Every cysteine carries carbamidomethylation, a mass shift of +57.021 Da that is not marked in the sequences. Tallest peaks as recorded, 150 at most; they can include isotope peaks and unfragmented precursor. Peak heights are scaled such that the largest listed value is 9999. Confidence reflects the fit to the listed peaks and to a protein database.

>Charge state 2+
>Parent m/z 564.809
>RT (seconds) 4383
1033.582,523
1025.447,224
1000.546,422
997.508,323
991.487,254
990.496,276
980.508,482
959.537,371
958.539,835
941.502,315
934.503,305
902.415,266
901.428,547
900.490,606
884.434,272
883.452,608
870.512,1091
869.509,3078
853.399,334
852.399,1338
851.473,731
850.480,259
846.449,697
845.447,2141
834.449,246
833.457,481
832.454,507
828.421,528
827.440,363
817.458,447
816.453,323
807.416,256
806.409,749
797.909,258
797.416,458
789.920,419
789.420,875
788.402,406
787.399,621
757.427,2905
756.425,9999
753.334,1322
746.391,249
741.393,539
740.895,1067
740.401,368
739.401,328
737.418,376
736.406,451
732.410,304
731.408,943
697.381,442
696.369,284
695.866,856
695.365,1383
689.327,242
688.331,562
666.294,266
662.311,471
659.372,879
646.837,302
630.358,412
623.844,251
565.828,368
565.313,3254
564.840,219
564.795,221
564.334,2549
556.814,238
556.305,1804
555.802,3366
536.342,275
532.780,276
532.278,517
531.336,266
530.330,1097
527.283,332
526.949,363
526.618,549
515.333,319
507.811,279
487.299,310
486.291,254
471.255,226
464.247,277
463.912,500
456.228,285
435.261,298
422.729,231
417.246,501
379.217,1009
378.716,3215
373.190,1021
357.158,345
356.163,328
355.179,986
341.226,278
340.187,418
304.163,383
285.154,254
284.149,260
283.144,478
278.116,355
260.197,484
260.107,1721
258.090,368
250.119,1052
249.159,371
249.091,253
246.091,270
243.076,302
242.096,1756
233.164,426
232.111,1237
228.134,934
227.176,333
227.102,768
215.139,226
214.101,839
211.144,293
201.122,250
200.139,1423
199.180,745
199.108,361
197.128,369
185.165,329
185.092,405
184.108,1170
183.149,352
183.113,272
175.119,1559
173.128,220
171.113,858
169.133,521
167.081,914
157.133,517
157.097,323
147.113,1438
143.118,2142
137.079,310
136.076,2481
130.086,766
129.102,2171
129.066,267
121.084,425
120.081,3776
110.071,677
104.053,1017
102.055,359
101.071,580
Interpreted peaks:
| m/z | ion |
|---|---|
| 175.119 | y1 |
| 304.163 | y2 |
| 417.246 | y3 |
| 530.330 | y4 |
| 659.372 | y5 |
| 756.425 | y6 |
| 378.716 | y6^2 |
| 869.509 | y7 |
| 435.261 | y7^2 |
| 1000.546 | y8 |
| 260.107 | b2 |
| 373.190 | b3 |
| 739.401 | y6-17 |
| 242.096 | b2-18 |
| 355.179 | b3-18 |
| 356.163 | b3-17 |
| 101.071 | a1 |
| 232.111 | a2 |
| 555.802 | precursor-18^2 |
| 340.187 | internal LPE |
| 102.055 | E immonium |
| 104.053 | M immonium |
| 379.217 | y6^2 13C |
| 531.336 | y4 13C |
| 556.305 | precursor-18^2 13C |
| 757.427 | y6 13C |
| 870.512 | y7 13C |
Best hit: QMLPELIER
Certainty: very high
Modifications: none; Elemental formula: C49H85N13O15S; Backbone bonds with an ion: 8 of 8
Another precursor seems to contribute: GIINTDNLLR, charge 2, m/z 564.82; its peaks: b2 171.113, y4 515.333, y5 630.358, y6 731.408, y7 845.447

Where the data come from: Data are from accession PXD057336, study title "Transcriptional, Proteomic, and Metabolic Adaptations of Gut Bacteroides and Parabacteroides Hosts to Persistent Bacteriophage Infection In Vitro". Cleaved with trypsin. MS instrument: Orbitrap Exploris 480 | fragmentation: HCD.